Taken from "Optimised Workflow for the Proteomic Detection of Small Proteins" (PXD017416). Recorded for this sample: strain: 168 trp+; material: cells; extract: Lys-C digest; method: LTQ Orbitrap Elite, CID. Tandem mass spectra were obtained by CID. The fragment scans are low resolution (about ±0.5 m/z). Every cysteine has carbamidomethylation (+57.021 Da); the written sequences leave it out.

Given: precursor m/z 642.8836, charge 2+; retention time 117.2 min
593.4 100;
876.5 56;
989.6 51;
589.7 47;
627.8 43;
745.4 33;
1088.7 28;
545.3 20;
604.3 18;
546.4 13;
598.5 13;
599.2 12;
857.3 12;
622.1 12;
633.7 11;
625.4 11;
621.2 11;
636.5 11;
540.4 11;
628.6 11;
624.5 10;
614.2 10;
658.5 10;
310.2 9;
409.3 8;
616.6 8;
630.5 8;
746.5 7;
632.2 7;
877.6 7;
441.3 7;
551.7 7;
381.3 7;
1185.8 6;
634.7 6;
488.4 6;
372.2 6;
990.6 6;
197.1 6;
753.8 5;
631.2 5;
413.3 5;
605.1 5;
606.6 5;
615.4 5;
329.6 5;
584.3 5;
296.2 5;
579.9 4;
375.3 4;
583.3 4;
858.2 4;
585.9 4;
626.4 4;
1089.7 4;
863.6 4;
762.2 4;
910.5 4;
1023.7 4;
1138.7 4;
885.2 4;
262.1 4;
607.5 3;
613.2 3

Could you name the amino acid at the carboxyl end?
It is lysine (K).

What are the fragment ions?
593.4 y11++, 876.5 y8, 989.6 y9, 745.4 y7, 1088.7 y10, 545.3 y5, 633.7 parent-H2O++, 540.4 b5, 658.5 y6, 409.3 b4, 746.5 y7 M+1, 877.6 y8 M+1, 381.3 a4, 1185.8 y11, 488.4 y4, 990.6 y9 M+1, 197.1 b2, 296.2 b3, 375.3 y3, 1089.7 y10 M+1, 910.5 b9, 1023.7 b10, 1138.7 b11, 262.1 y2

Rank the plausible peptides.
VPVLMSIGLIDK (confidence 99%)

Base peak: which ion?
Assignment for m/z 593.4: y11++, i.e. the last 11 residues (PVLMSIGLIDK), charge 2+.

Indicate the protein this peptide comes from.
Cephalosporin-C deacetylase (cah, P94388), residues 259 to 270.

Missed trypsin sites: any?
Zero.

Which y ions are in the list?
y2, y3, y4, y5, y6, y7, y8, y9, y10 and y11.